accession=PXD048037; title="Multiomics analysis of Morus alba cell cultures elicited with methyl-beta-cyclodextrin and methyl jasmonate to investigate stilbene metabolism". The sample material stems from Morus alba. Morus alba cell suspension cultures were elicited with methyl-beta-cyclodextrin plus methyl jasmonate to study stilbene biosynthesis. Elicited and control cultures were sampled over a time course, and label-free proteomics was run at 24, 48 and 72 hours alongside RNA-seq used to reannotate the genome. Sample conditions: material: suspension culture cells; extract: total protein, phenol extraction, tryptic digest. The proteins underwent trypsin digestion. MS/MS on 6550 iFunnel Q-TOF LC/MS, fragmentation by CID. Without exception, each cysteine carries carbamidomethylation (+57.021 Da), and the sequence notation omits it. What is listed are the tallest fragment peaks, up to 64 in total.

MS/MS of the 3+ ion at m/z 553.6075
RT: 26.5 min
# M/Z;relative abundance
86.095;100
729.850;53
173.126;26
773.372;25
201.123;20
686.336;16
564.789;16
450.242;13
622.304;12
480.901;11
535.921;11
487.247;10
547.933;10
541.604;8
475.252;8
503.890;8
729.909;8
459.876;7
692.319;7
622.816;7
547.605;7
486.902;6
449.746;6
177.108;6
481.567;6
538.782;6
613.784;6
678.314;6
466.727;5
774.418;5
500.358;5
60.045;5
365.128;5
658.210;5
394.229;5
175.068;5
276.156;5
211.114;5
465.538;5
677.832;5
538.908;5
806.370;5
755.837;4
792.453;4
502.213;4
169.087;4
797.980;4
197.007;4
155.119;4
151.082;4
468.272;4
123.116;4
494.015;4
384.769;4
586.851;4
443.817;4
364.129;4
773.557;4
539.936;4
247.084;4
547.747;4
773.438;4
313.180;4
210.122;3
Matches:
* LSSQDTERPDLGNAR [90%]
Modifications: none; Theoretical neutral mass: 1657.8020 Da; Mass error: -0.8 ppm; Matched intensity: 52%; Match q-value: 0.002; Precursor neutral mass: 1657.801 Da; Residues the ladder does not order: T6-E7, R8-R15
Explained peaks: imm S at 60.045 | imm L/I at 86.095 | a2 at 173.126 | b2 at 201.123 | y8^2 at 449.746 | y13^3 at 486.902 | prec-18^3 at 547.605 | prec-17^3 at 547.933 | y10^2 at 564.789 | y11^2 at 622.304 | y12^2 at 686.336 | y13^2 at 729.850 | y14^2 at 773.372